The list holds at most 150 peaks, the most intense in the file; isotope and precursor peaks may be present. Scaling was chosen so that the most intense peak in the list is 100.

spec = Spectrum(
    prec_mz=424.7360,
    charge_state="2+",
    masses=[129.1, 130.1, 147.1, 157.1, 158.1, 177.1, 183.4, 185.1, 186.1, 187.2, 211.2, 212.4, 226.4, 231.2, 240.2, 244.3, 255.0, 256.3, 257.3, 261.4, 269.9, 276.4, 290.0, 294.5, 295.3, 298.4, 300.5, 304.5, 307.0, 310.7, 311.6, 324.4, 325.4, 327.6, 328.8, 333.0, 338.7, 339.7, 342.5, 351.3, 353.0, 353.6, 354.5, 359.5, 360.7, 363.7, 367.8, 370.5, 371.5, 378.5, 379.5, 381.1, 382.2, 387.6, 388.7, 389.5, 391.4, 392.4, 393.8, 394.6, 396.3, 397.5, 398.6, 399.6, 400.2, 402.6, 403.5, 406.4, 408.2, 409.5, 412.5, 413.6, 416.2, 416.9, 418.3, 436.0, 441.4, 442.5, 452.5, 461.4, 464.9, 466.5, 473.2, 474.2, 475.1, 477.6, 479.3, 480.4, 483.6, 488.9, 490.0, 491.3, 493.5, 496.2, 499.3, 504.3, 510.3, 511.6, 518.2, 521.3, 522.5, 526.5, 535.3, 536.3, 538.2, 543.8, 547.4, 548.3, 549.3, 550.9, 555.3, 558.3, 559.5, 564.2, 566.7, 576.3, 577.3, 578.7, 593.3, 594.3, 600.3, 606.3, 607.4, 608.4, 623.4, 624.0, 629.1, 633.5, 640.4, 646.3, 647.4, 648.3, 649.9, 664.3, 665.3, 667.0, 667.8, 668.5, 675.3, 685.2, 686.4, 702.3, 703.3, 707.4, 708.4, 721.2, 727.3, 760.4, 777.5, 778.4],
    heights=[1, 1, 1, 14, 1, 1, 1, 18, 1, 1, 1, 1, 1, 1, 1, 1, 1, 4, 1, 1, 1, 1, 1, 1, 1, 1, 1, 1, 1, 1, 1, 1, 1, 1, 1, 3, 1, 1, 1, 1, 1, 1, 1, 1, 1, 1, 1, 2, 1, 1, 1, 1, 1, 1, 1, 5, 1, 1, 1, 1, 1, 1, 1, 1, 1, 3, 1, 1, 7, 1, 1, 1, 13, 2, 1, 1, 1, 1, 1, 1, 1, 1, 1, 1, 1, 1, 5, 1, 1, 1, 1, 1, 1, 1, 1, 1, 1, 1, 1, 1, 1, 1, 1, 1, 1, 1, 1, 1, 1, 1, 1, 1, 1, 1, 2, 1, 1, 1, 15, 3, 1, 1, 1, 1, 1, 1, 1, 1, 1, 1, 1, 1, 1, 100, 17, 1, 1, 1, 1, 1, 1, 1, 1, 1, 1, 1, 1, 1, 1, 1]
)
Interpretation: ALANANFK (confidence 0.99)
Theoretical neutral mass: 847.4552 Da
Matched intensity: 76%
Bonds covered: 5 of 7
Organism: Bemisia tabaci
Observed mass: 847.457 Da
Stretches of unproven order: N6-K8
Fragment assignments: a2 at 157.1; b2 at 185.1; b3 at 256.3; y6 2+ at 333.0; y7 2+ at 389.5; y3 at 408.2; y4 at 479.3; y4 isotope at 480.4; y5 at 593.3; y5 isotope at 594.3; y6 at 664.3; y6 isotope at 665.3

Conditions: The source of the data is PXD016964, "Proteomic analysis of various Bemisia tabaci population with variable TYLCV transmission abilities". Sample source (organism): Bemisia tabaci. Recorded for this sample: material: whole adult insects; medium: cotton seedlings. Digested with trypsin. Analysis was carried out on LTQ Orbitrap Velos. Fragment masses are of low resolution, good to about 0.5 m/z.